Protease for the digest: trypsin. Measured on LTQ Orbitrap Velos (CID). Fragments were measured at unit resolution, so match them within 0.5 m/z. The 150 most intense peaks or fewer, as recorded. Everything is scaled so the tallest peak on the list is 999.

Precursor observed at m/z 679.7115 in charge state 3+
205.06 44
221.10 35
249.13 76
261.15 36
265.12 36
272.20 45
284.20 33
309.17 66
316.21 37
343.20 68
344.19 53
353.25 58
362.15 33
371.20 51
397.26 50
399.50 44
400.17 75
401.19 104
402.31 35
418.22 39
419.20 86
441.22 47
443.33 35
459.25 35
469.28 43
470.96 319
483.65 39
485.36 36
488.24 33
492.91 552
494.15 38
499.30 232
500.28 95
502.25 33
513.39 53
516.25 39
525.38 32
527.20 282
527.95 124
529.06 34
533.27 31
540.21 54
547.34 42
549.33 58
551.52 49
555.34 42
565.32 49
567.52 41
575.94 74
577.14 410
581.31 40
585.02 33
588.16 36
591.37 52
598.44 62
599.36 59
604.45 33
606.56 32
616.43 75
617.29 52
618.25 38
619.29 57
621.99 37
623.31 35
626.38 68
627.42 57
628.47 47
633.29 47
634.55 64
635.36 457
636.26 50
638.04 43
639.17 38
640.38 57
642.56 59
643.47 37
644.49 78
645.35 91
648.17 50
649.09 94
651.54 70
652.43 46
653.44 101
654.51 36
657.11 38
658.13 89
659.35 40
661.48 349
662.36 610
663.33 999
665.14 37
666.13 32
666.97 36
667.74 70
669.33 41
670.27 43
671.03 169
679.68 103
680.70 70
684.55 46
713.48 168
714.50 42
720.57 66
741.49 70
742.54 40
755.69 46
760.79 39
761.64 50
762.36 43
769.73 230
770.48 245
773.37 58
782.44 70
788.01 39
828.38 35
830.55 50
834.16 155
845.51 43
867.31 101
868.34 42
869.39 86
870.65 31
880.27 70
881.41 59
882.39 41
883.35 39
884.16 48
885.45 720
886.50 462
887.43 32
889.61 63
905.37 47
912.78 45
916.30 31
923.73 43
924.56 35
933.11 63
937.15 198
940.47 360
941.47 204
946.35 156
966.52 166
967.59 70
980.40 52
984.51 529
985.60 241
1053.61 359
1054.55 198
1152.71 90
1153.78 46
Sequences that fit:
1. TAVVEGLAQAIVN(+0.98)GDVPAAIK	0.99
Modified residues: deamidation on N13
Chemical formula: C90H153N23O30
Theoretical neutral mass: 2036.1154 Da
Error: -1.3 ppm
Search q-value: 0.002
Precursor neutral mass: 2036.113 Da
Residues whose order the peaks leave open: T1-V3, E5-L7, P17-I20
Labelled peaks: b3 272.20 | b4 371.20 | b10++ 470.96 | y10++ 492.91 | y5 499.30 | b11++ 527.20 | b12++ 577.14 | y6 598.44 | y13++ 649.09 | b14++ 663.33 | b7 670.27 | y7 713.48 | y7 13C 714.50 | y16++ or b16++ 769.73 | y8 770.48 | y17++ 834.16 | b9 869.39 | y9 885.45 | y9 13C 886.50 | b20-H2O++ 937.15 | b10 940.47 | b10 13C 941.47 | b20++ 946.35 | y10-H2O 966.52 | y10-H2O 13C 967.59 | y10 984.51 | y10 13C 985.60 | b11 1053.61 | b11 13C 1054.55 | b12 1152.71 | b12 13C 1153.78